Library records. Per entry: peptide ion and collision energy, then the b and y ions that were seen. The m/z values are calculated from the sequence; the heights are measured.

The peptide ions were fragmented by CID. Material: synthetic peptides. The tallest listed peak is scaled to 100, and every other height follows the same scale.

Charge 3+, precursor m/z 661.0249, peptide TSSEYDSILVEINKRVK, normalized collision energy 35
189.09 1 b(2)
246.18 1 y(2)
276.12 1 b(3)
322.71 1 y(5) 2+
379.26 1 y(6) 2+
402.28 1 y(3)
405.16 1 b(4)
443.78 1 y(7) 2+
493.31 1 y(8) 2+
530.38 1 y(4)
549.85 2 y(9) 2+
568.22 1 b(5)
606.40 2 y(10) 2+
644.42 2 y(5)
649.91 13 y(11) 2+
683.25 1 b(6)
707.42 12 y(12) 2+
757.50 1 y(6)
770.28 1 b(7)
788.96 30 y(13) 2+
790.40 9 b(14) 2+
853.48 16 y(14) 2+
868.45 1 b(15) 2+
883.37 1 b(8)
886.55 1 y(7)
896.99 100 y(15) 2+
917.98 1 b(16) 2+
940.51 8 y(16) 2+
985.62 1 y(8)
996.45 1 b(9)
1095.52 1 b(10)
1098.70 1 y(9)
1224.56 1 b(11)
1337.65 1 b(12)
1451.69 1 b(13)

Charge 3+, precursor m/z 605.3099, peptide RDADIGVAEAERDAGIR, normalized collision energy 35
173.12 1 y(3) 2+
175.12 3 y(1)
229.60 1 b(4) 2+
266.15 1 y(5) 2+
272.14 5 b(2)
286.15 1 b(5) 2+
288.20 1 y(2)
343.17 2 b(3)
344.20 15 y(6) 2+
345.22 3 y(3)
364.19 2 b(7) 2+
399.71 6 b(8) 2+
408.72 1 y(7) 2+
416.26 81 y(4)
444.24 26 y(8) 2+
458.20 40 b(4)
464.23 1 b(9) 2+
499.75 1 b(10) 2+
508.76 1 y(9) 2+
531.29 9 y(5)
544.28 2 y(10) 2+
564.27 1 b(11) 2+
571.28 2 b(5)
593.81 3 y(11) 2+
622.32 4 y(12) 2+
628.30 14 b(6)
642.32 8 b(12) 2+
678.87 51 y(13) 2+
687.39 1 y(6)
699.83 100 b(13) 2+
727.37 15 b(7)
735.35 4 b(14) 2+
736.38 4 y(14) 2+
763.86 13 b(15) 2+
771.90 12 y(15) 2+
798.41 11 b(8)
816.43 1 y(7)
820.41 36 b(16) 2+
829.41 22 y(16) 2+
887.47 1 y(8)
927.45 15 b(9)
998.49 2 b(10)
1016.51 1 y(9)
1087.55 1 y(10)
1127.53 8 b(11)
1243.64 1 y(12)
1283.63 1 b(12)
1526.72 1 b(15)

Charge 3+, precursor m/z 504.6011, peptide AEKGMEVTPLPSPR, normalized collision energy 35
165.09 1 b(3) 2+
175.12 4 y(1)
180.11 1 y(3) 2+
201.09 5 b(2)
228.63 8 y(4) 2+
259.13 1 b(5) 2+
272.17 3 y(2)
285.17 1 y(5) 2+
329.18 3 b(3)
333.70 100 y(6) 2+
359.20 2 y(3)
373.18 8 b(7) 2+
384.22 23 y(7) 2+
386.20 2 b(4)
423.70 62 b(8) 2+
433.76 3 y(8) 2+
456.26 87 y(4)
472.23 13 b(9) 2+
498.28 44 y(9) 2+
517.24 2 b(5)
528.77 61 b(10) 2+
563.80 2 y(10) 2+
569.34 4 y(5)
592.31 3 y(11) 2+
620.82 2 b(12) 2+
646.29 11 b(6)
656.36 7 y(12) 2+
666.39 59 y(6)
669.34 4 b(13) 2+
745.35 12 b(7)
767.44 3 y(7)
846.40 45 b(8)
866.51 1 y(8)
995.55 1 y(9)
1056.54 3 b(10)
1240.62 1 b(12)

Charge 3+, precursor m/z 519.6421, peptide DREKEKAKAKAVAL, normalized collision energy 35
201.09 1 b(3) 2+
203.14 8 y(2)
265.14 1 b(4) 2+
272.14 2 b(2)
302.21 1 y(3)
329.66 2 b(5) 2+
350.74 2 y(7) 2+
373.24 1 y(4)
386.26 5 y(8) 2+
393.71 28 b(6) 2+
401.18 3 b(3)
429.23 12 b(7) 2+
450.31 23 y(9) 2+
493.27 19 b(8) 2+
501.34 7 y(5)
514.83 1 y(10) 2+
529.27 12 b(4)
572.38 12 y(6)
578.87 4 y(11) 2+
592.84 12 b(10) 2+
628.36 12 b(11) 2+
643.40 2 y(12) 2+
658.32 14 b(5)
677.89 100 b(12) 2+
700.47 11 y(7)
713.41 50 b(13) 2+
721.45 1 y(13) 2+
771.51 12 y(8)
786.41 6 b(6)
857.45 3 b(7)
899.60 1 y(9)
985.54 1 b(8)
1028.65 1 y(10)
1056.58 1 b(9)

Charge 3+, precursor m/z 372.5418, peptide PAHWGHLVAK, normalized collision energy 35
147.11 13 y(1)
153.58 1 b(3) 2+
159.11 6 y(3) 2+
169.10 16 b(2)
215.65 3 y(4) 2+
218.15 12 y(2)
246.62 2 b(4) 2+
275.13 8 b(5) 2+
284.18 19 y(5) 2+
306.16 10 b(3)
312.70 12 y(6) 2+
343.66 80 b(6) 2+
400.20 38 b(7) 2+
405.73 21 y(7) 2+
430.30 33 y(4)
449.74 35 b(8) 2+
474.26 100 y(8) 2+
485.26 36 b(9) 2+
492.24 7 b(4)
509.78 73 y(9) 2+
549.26 6 b(5)
567.36 9 y(5)
624.38 14 y(6)
686.32 7 b(6)
799.40 2 b(7)
810.46 13 y(7)
898.47 1 b(8)

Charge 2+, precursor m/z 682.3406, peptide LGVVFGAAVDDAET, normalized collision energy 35
249.11 6 y(2)
270.18 18 b(3)
320.15 2 y(3)
369.25 49 b(4)
435.17 4 y(4)
516.32 41 b(5)
550.20 45 y(5)
573.34 21 b(6)
644.38 86 b(7)
649.27 48 y(6)
715.41 57 b(8)
720.30 61 y(7)
791.34 10 y(8)
814.48 79 b(9)
848.36 50 y(9)
929.51 17 b(10)
995.43 100 y(10)
1044.54 11 b(11)
1094.50 7 y(11)
1115.57 30 b(12)
1193.57 1 y(12)
1244.62 49 b(13)
1250.59 2 y(13)

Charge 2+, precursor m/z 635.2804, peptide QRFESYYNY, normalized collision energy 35
281.14 1 b(4) 2+
324.66 1 b(5) 2+
432.24 5 b(3)
561.28 25 b(4)
571.25 1 y(8) 2+
622.25 4 y(4)
648.31 20 b(5)
709.28 11 y(5)
811.37 77 b(6)
838.33 4 y(6)
974.44 100 b(7)
985.39 8 y(7)
1088.48 27 b(8)
1141.49 1 y(8)

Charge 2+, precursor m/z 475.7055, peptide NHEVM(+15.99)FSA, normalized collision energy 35
177.09 5 y(2)
252.11 1 b(2)
314.13 1 b(5) 2+
324.16 8 y(3)
381.15 1 b(3)
387.67 4 b(6) 2+
418.68 1 y(7) 2+
431.18 100 b(7) 2+
480.22 1 b(4)
570.26 1 y(5)
627.26 16 b(5)
699.30 1 y(6)
774.32 16 b(6)
836.36 1 y(7)
861.36 2 b(7)

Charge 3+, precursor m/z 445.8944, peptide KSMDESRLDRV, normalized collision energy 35
174.09 1 b(3) 2+
195.11 1 y(3) 2+
216.13 1 b(2)
251.65 1 y(4) 2+
274.19 4 y(2)
296.13 1 b(5) 2+
339.64 1 b(6) 2+
347.17 1 b(3)
373.22 50 y(6) 2+
389.21 2 y(3)
417.69 2 b(7) 2+
437.74 23 y(7) 2+
462.20 4 b(4)
474.23 1 b(8) 2+
495.25 5 y(8) 2+
502.30 2 y(4)
531.75 3 b(9) 2+
560.77 20 y(9) 2+
591.24 6 b(5)
604.29 100 y(10) 2+
609.80 14 b(10) 2+
658.40 1 y(5)
678.28 1 b(6)
745.43 1 y(6)
834.38 1 b(7)
989.50 1 y(8)
1062.49 1 b(9)